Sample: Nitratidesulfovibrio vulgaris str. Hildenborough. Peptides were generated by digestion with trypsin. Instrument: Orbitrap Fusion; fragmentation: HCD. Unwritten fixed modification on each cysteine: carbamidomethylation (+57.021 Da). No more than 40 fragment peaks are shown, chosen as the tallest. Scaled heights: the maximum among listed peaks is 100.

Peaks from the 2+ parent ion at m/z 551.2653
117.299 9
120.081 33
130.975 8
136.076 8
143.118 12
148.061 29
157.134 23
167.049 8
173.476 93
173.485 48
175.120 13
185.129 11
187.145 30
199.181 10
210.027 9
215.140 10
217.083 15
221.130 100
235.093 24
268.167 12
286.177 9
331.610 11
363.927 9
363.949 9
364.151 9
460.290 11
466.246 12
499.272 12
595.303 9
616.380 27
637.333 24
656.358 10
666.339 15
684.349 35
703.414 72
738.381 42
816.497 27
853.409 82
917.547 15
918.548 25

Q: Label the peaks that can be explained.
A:
120.081: immonium F
175.120: y1
221.130: a2
364.151: b3
637.333: y5
738.381: y6
853.409: y7

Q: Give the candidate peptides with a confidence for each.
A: TFDTSVFER
P(correct): 99%
Another precursor seems to contribute: LATLSGVAITR, 2+, precursor 551.33. Ions: b2 185.129, b3 286.177, y4 460.290, y6 616.380, y7 703.414, y8 816.497, y9 917.547